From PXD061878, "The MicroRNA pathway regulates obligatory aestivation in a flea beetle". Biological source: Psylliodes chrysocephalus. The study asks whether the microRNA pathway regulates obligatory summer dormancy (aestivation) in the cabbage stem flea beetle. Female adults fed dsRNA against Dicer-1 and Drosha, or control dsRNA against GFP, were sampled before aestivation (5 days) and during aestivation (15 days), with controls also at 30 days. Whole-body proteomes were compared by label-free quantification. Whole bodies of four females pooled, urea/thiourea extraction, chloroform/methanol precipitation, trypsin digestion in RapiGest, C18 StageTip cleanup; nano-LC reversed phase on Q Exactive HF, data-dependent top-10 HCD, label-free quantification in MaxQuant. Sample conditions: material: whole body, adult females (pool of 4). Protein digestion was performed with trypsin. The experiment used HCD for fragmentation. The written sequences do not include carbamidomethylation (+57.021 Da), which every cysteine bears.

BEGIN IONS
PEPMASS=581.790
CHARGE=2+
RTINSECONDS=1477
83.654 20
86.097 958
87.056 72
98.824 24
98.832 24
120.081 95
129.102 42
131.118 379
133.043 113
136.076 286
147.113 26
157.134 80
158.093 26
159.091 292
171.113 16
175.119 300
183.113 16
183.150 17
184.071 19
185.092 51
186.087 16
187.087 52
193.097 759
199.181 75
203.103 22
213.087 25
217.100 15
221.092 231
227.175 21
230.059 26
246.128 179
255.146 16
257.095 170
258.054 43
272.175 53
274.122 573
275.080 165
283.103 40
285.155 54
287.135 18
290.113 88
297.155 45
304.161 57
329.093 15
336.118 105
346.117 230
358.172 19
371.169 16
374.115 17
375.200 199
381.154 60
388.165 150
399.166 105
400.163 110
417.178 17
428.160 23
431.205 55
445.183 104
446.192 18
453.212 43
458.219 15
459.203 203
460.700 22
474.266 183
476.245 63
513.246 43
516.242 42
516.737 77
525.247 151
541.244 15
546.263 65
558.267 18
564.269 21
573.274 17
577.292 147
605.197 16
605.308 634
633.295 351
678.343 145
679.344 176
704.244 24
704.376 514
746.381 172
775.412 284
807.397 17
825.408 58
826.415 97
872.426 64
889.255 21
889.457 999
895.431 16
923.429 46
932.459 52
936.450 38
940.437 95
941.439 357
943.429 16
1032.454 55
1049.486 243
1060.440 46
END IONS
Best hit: ICNAVMVAER
Probability correct: 99%
Mods: only the fixed ones | Molecular formula: C47H83N15O15S2 | Intensity explained: 54% | Bond coverage: 9 of 9 | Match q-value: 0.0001 | Protein match: Succinate--CoA ligase [ADP-forming] subunit beta, mitochondrial (PSYICH_LOCUS8601, A0A9P0CZ46) | Protein positions: 135-144 | Taxon: Psylliodes chrysocephalus | Neutral mass: 1161.565 Da | Residues whose order the peaks leave open: none
Fragment assignments:
Imm-L/I 86.097
Imm-N 87.056
Imm-C(cam) 133.043
y1-NH3 158.093
int(AV) 171.113
y1 175.119
int(NA) 186.087
a2 246.128
b2 274.122
int(CN) 275.080
int(NAV) 285.155
y2-NH3 287.135
y2 304.161
int(CNA) 346.117
y3-NH3 358.172
y3 375.200
b3 388.165
a4 431.205
int(CNAV) 445.183
b4 459.203
y4 474.266
y9-H2O(2+) 516.242
y9-NH3(2+) 516.737
y9(2+) 525.247
b5-NH3 541.244
b5 558.267
p-NH3(2+) 573.274
y5 605.308
y6 704.376
y7 775.412
y8-NH3 872.426
y8 889.457
y9-NH3 1032.454
y9 1049.486